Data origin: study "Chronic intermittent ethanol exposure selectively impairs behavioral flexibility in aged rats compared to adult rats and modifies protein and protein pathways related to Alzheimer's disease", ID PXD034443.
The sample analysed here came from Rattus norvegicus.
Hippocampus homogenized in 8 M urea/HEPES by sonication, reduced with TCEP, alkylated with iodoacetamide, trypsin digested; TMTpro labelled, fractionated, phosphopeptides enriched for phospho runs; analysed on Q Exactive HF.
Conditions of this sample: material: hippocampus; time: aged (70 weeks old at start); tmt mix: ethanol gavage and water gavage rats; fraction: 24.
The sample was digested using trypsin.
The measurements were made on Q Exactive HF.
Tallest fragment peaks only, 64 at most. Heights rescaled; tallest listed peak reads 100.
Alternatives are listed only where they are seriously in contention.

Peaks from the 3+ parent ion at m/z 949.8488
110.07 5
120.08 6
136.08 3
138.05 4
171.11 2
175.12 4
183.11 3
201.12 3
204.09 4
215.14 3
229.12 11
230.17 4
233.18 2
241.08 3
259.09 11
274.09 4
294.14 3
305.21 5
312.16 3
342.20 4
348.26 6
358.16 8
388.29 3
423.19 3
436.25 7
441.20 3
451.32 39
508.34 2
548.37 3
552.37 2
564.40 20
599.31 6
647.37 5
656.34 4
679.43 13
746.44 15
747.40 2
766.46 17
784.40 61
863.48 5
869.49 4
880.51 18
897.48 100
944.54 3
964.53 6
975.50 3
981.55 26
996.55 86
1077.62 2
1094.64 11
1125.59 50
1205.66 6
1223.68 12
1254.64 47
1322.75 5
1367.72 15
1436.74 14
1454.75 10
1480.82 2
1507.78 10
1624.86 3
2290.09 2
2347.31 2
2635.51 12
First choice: [TMTpro]-MYGQIVEELSAVELTNSDIK[TMTpro]
Estimated probability: 99%
Could also be: none
PTMs: a TMTpro tag on the N-terminus and a TMTpro tag on K20 | Elemental formula: C113[13C]14H209N25[15N]4O41S | Theoretical neutral mass: 2846.5233 Da | Intensity explained: 86% | Bonds covered: 19 of 19 | Protein: Human immunodeficiency virus type I enhancer-binding protein 2 homolog (Hivep2, Q00900) | Protein positions: 1460-1479 | Taxon: Rattus norvegicus | Measured neutral mass: 2846.525 Da | Residues whose order the peaks leave open: none
Explained peaks: 451.32 is y1; 564.40 is y2; 679.43 is y3; 766.46 is y4; 880.51 is y5; 981.55 is y6; 1094.64 is y7; 1223.68 is y8; 1322.75 is y9; 1480.82 is y11; 436.25 is b1; 599.31 is b2; 656.34 is b3; 784.40 is b4; 897.48 is b5; 996.55 is b6; 1125.59 is b7; 1254.64 is b8; 1367.72 is b9; 1454.75 is b10; 1624.86 is b12; 863.48 is y5-NH3; 964.53 is y6-NH3; 1077.62 is y7-NH3; 1205.66 is y8-H2O; 1436.74 is b10-H2O; 1507.78 is b11-H2O; 869.49 is a5; 171.11 is int AV; 183.11 is int LS-H2O; 201.12 is int LS; 215.14 is int LT; 229.12 is int VE; 241.08 is int EE-H2O; 259.09 is int EE; 342.20 is int IVE; 358.16 is int VEE; 136.08 is immonium Y; 305.21 is whole tag